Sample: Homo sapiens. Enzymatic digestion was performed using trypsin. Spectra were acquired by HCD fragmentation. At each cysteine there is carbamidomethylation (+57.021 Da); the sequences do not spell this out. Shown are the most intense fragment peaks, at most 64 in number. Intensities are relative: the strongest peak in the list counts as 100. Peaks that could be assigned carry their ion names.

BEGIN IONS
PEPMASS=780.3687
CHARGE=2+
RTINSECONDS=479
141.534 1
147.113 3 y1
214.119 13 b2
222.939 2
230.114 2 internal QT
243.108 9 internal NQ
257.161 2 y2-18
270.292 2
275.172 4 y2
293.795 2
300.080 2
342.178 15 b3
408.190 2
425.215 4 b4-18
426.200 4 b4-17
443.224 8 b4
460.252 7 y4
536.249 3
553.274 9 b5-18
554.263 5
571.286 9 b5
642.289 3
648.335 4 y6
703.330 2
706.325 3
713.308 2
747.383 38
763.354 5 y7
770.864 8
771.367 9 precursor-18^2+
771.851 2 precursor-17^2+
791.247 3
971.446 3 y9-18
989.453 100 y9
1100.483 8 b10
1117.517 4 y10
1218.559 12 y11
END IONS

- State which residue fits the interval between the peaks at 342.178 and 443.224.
  The difference is 101.046, which corresponds to threonine (T), residue mass 101.048.

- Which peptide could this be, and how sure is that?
  VNQTQPEDTSGQQK [99%]